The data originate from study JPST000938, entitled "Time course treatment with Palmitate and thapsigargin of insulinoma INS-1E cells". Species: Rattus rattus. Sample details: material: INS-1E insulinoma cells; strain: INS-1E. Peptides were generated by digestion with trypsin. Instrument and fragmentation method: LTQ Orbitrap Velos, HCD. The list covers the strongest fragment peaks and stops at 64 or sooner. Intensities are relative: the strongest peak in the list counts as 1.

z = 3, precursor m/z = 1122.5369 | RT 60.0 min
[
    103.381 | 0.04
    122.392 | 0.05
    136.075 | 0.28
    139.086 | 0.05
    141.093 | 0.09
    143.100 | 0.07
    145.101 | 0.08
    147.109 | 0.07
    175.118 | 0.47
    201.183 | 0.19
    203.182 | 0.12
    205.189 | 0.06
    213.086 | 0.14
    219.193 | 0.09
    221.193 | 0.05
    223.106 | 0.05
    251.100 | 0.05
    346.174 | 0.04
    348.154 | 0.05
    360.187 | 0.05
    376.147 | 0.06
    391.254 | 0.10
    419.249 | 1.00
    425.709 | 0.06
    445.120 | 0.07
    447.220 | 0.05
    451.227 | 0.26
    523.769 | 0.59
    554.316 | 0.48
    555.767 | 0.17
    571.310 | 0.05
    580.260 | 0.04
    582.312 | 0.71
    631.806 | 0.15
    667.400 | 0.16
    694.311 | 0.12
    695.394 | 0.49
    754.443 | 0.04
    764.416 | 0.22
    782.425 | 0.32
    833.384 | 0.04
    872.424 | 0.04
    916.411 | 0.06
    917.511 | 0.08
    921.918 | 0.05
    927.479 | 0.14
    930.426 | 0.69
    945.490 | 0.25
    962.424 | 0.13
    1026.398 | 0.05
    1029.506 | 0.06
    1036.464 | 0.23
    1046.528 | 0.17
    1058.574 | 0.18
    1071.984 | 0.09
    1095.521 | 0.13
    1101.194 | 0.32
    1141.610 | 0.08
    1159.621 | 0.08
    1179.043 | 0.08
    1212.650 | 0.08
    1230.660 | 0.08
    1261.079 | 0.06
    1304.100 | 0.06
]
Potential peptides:
#1 [+304.2054]-NYLSYLTAPDYSAFETDIM[+15.9949]RNEFER | firm
Mods: an iTRAQ 8-plex tag on the N-terminus and oxidation on M19 | Monoisotopic mass: 3364.5865 Da | Precursor mass error: +0.7 ppm | Cleavages seen: 14 of 24 | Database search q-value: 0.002 | Protein: Pre-mRNA-splicing factor SPF27 (Bcas2, F7F5E6) | Residues: 48-72 | Neutral mass: 3364.589 Da
Fragment assignments:
419.249,b1
582.312,b2
930.426,y15-CH4SO++
523.769,y8-CH4SO++
695.394,b3
554.316,a2
175.118,y1
782.425,b4
1101.194,prec-CH4SO+++
136.075,imm(Y)
451.227,y3
945.490,b5
764.416,b4-H2O
1058.574,b6
555.767,y8++
1046.528,y8-CH4SO
667.400,a3
213.086,int. PD
927.479,b5-H2O
962.424,y15++
694.311,y5
391.254,a1
1141.610,b7-H2O
1159.621,b7
1212.650,b8-H2O
1230.660,b8
425.709,y6++
376.147,int. PDY
223.106,int. SY-CO
348.154,int. AFE
251.100,int. SY
833.384,y6-NH3
754.443,a4